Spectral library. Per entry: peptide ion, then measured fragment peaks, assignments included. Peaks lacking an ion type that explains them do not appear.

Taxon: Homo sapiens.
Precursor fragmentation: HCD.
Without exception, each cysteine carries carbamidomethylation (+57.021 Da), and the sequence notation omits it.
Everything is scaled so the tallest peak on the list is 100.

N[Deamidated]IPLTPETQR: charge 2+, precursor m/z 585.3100
(175.119 4) "y1"
(183.149 39) "internal IP-28"
(201.123 36) "a2"
(211.144 46) "internal IP"
(215.139 6) "internal LT"
(229.119 7) "b2"
(294.181 6) "internal PLT-18"
(312.192 48) "internal PLT"
(326.171 8) "b3"
(357.182 8) "y6-18^2"
(366.187 3) "y6^2"
(404.226 9) "y3"
(462.251 22) "y8-18^2"
(471.256 49) "y8^2"
(533.269 2) "y4"
(540.304 3) "b5"
(630.321 100) "y5"
(731.368 65) "y6"
(844.454 11) "y7"
(941.506 24) "y8"
Estimated confidence: 99%

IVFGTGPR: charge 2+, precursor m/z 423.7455
(120.081 12) "Imm-F"
(158.092 1) "y1-17"
(175.119 2) "y1"
(185.165 59) "a2"
(205.097 1) "internal FG"
(213.160 14) "b2"
(235.130 1) "y5-18^2"
(255.146 5) "y2-17"
(272.171 2) "y2"
(308.663 3) "y6-18^2"
(312.166 5) "y3-17"
(329.193 4) "y3"
(413.215 1) "y4-17"
(430.240 6) "y4"
(469.252 4) "y5-18"
(470.240 2) "y5-17"
(487.263 23) "y5"
(616.320 5) "y6-18"
(617.308 5) "y6-17"
(634.331 100) "y6"
(733.399 9) "y7"
Estimated confidence: 99%

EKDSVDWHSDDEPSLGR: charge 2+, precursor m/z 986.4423
(175.121 7) "y1"
(232.141 6) "y2"
(373.173 6) "b3"
(529.310 64) "y5"
(541.262 11) "b5-18"
(556.759 10) "y10^2"
(656.287 11) "b6-18"
(658.357 52) "y6"
(674.305 27) "b6"
(773.387 27) "y7"
(800.359 14) "y14^2"
(857.870 8) "y15^2"
(858.372 14) "y15^2 isotope"
(860.384 26) "b7"
(921.927 13) "y16^2"
(975.442 58) "y9"
(977.440 100) "precursor-18^2"
(979.435 14) "b8-18"
(997.438 11) "b8"
(1067.466 8) "b9-17"
(1112.505 86) "y10"
(1298.587 42) "y11"
(1314.521 12) "b11"
(1413.609 34) "y12"
(1443.578 9) "b12"
(1444.569 9) "b12 isotope"
Estimated confidence: 99%

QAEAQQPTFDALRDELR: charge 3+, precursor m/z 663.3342
(172.108 13) "a2"
(175.118 17) "y1"
(182.092 14) "b2-18"
(183.076 17) "b2-17"
(200.102 17) "b2"
(215.138 11) "internal EL-28"
(243.134 12) "internal EL"
(288.202 33) "y2"
(311.135 17) "b3-18"
(312.118 27) "b3-17"
(329.145 11) "b3"
(383.152 12) "b4-17"
(417.246 11) "y3"
(436.751 25) "y7^2"
(657.327 54) "precursor-18^3"
(666.847 100) "y11^2"
(722.366 25) "y12-17^2"
(730.877 26) "y12^2"
(777.371 19) "b14-18^2"
(786.393 23) "y13-17^2"
(794.907 15) "y13^2"
(830.424 30) "y14^2"
(894.947 36) "y15^2"
(930.467 10) "y16^2"
Estimated confidence: 99%